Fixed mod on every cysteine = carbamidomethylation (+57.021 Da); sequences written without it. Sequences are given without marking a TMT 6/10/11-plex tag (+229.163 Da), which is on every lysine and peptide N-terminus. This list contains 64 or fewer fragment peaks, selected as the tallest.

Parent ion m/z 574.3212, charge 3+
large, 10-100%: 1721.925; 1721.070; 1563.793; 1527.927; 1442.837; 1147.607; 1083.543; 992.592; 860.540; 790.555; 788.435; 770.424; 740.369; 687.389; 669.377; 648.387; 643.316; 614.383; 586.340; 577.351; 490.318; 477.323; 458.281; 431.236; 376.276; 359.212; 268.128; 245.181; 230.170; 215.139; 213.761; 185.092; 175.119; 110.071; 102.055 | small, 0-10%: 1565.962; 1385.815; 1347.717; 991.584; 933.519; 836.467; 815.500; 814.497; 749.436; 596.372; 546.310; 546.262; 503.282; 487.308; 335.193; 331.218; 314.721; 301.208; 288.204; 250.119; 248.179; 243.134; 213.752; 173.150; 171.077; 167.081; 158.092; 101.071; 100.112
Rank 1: EVQTTPSTASNK
Confidence in the match: 99%
Lower-ranked matches: nothing close
Modifications: only the fixed ones
Theoretical neutral mass: 1719.9409 Da
Precursor error: +0.5 ppm
Intensity explained: 34%
Backbone bonds with an ion: 11 of 11
Neutral mass: 1719.942 Da
Annotation:
101.071 Imm-Q
102.055 Imm-E
230.170 tag ion
331.218 a1+
359.212 b1+
376.276 y1+
458.281 b2+
490.318 y2+
577.351 y3+
586.340 b3+
648.387 y4+
669.377 b4-H2O+
687.389 b4+
749.436 y5+
770.424 b5-H2O+
788.435 b5+
836.467 y6+
933.519 y7+

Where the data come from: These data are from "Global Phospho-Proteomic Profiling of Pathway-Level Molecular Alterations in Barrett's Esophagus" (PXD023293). The sample was taken from Homo sapiens. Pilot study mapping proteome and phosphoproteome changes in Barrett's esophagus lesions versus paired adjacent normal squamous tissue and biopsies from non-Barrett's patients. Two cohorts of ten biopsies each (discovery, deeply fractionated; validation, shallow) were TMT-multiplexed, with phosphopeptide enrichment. Sample conditions: material: esophageal biopsy; multiplexed: Barrett's esophagus, paired adjacent normal and non-Barrett's control biopsies. The peptides result from digestion with trypsin. The peptides were measured on Q Exactive HF-X. Fragment peaks have been charge-reduced to 1+ wherever their charge could be determined.